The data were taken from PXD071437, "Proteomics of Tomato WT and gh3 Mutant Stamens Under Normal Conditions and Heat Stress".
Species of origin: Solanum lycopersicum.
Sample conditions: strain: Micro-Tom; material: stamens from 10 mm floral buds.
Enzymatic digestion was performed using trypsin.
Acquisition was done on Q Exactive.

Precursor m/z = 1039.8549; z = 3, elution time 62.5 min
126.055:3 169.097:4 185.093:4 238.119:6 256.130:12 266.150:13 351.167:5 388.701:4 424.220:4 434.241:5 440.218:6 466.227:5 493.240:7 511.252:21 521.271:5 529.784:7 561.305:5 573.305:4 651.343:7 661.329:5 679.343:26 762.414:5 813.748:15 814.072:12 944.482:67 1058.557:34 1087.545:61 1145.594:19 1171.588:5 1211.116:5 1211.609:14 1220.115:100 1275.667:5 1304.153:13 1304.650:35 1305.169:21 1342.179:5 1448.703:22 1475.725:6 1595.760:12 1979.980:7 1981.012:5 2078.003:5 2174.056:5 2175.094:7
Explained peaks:
* 1220.12 = y24^2
* 944.48 = b11
* 1087.55 = y21^2
* 1304.65 = b15-18
* 1058.56 = y10
* 679.34 = b8
* 1448.70 = y14
* 511.25 = b6
* 1145.59 = y11
* 1211.61 = y24-17^2
* 266.15 = int PAP
* 1304.15 = y26^2
* 1595.76 = y15
* 256.13 = b3
* 529.78 = y10^2
* 1979.98 = y19
* 651.34 = a8
* 493.24 = b6-18
* 238.12 = b3-18
* 440.22 = b5
* 434.24 = int PAPPA
* 1211.12 = y24-18^2
* 521.27 = y10-17^2
* 2174.06 = y21
* 661.33 = b8-18
* 1171.59 = y23^2
* 762.41 = y7
* 466.23 = int PPPSS
* 424.22 = int PSAPA
* 169.10 = b2
* 573.31 = y11^2
* 185.09 = int PS
Sequences that fit:
1. APSPSAPAPPAPPPSSLFSSESPQASSSRPTK, very likely, 90%
PTMs: none
Molecular formula: C136H213N37O47
Monoisotopic mass: 3116.5415 Da
Precursor mass error: +0.5 ppm
Intensity explained: 85%
Backbone bonds with an ion: 13 of 31
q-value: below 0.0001
From protein: Adenylyl cyclase-associated protein (LOC101245702, A0A3Q7ETD2)
Location: 224-255
Organism: Solanum lycopersicum
Precursor neutral mass: 3116.543 Da
Residues whose order the peaks leave open: A1-P2, P4-S5, P7-A8, P10-A11, P14-L17, S19-E21, P23-A25, S26-K32